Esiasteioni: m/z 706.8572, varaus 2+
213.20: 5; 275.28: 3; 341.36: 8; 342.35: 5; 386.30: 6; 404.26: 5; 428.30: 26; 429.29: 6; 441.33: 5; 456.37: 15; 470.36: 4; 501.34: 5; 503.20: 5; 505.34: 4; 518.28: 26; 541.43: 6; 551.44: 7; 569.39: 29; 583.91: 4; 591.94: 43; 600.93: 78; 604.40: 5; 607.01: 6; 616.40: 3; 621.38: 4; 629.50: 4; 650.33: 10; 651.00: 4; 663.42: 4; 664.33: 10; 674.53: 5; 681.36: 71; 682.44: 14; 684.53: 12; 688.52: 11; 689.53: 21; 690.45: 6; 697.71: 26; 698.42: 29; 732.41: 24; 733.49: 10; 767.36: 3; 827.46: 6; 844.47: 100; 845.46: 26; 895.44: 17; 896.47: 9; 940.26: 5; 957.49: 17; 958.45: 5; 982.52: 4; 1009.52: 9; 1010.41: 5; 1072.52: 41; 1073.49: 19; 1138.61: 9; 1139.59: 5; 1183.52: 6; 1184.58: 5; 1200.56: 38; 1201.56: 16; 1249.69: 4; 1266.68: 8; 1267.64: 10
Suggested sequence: IVQDLYYNEQK
Confidence: 99%
Mods: none
Matched intensity: 82%
Bonds covered: 10 of 10
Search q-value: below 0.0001
Precursor neutral mass: 1411.700 Da
What each peak is:
213.20: 5 "b2"; 275.28: 3 "y2"; 341.36: 8 "unassigned"; 342.35: 5 "unassigned"; 386.30: 6 "y3-H2O"; 404.26: 5 "y3"; 428.30: 26 "a4"; 429.29: 6 "unassigned"; 441.33: 5 "unassigned"; 456.37: 15 "b4"; 470.36: 4 "unassigned"; 501.34: 5 "y4-NH3"; 503.20: 5 "unassigned"; 505.34: 4 "unassigned"; 518.28: 26 "y4"; 541.43: 6 "a5"; 551.44: 7 "b5-H2O"; 569.39: 29 "b5"; 583.91: 4 "unassigned"; 591.94: 43 "y9-H2O²⁺"; 600.93: 78 "y9²⁺"; 604.40: 5 "unassigned"; 607.01: 6 "unassigned"; 616.40: 3 "unassigned"; 621.38: 4 "unassigned"; 629.50: 4 "unassigned"; 650.33: 10 "y10²⁺"; 651.00: 4 "unassigned"; 663.42: 4 "y5-H2O"; 664.33: 10 "y5-NH3"; 674.53: 5 "unassigned"; 681.36: 71 "y5"; 682.44: 14 "y5 13C"; 684.53: 12 "unassigned"; 688.52: 11 "unassigned"; 689.53: 21 "unassigned"; 690.45: 6 "unassigned"; 697.71: 26 "prec-H2O²⁺"; 698.42: 29 "unassigned"; 732.41: 24 "b6"; 733.49: 10 "b6 13C"; 767.36: 3 "unassigned"; 827.46: 6 "y6-NH3"; 844.47: 100 "y6"; 845.46: 26 "y6 13C"; 895.44: 17 "b7"; 896.47: 9 "b7 13C"; 940.26: 5 "unassigned"; 957.49: 17 "y7"; 958.45: 5 "y7 13C"; 982.52: 4 "unassigned"; 1009.52: 9 "b8"; 1010.41: 5 "b8 13C"; 1072.52: 41 "y8"; 1073.49: 19 "y8 13C"; 1138.61: 9 "b9"; 1139.59: 5 "b9 13C"; 1183.52: 6 "y9-NH3"; 1184.58: 5 "y9-NH3 13C"; 1200.56: 38 "y9"; 1201.56: 16 "y9 13C"; 1249.69: 4 "b10-NH3"; 1266.68: 8 "b10"; 1267.64: 10 "unassigned"

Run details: The study covers Bathymodiolus thermophilus and Bathymodiolus azoricus. Recorded for this sample: material: gill tissue. Proteolysis was carried out with trypsin. Fragment m/z values are accurate only to about 0.5.